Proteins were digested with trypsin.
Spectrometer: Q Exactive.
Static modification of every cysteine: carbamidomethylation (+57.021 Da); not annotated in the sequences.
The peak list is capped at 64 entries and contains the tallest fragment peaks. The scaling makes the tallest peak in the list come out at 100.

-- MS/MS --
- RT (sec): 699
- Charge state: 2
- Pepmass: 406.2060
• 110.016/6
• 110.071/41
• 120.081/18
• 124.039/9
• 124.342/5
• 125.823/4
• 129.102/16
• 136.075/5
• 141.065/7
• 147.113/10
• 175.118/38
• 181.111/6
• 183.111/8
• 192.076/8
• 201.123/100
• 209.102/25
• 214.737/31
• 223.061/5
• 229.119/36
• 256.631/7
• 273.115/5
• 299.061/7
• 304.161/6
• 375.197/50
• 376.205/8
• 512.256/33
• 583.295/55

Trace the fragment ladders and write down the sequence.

Precursor m/z 406.2060 at 2+ works out to 810.397 Da neutral mass.

From a start of water plus a proton (19.018), the y ions read from the C-terminal end:
y1 175.118: +156.100 = R
y2 304.161: +129.043 = E
y3 375.197: +71.036 = A
y4 512.256: +137.059 = H
y5 583.295: +71.039 = A
Subtracting the last y ion from MH+: 228.11 = a gap that may be D + L/I, or E + V, or M + P (this step gives no order)

The steps fix <gap 228.11>AHAER, where a mass stands for residues that they leave open.

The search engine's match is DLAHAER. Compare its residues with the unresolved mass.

228.11 = DL (calculated 228.111)
The whole peptide comes to 810.398 Da, against 810.397 measured.

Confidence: high
Peak annotations: 175.118: y1+, 304.161: y2+, 375.197: y3+, 512.256: y4+, 256.631: y4++, 583.295: y5+, 229.119: b2+, 201.123: a2+, 209.102: AH internal, 110.071: immonium H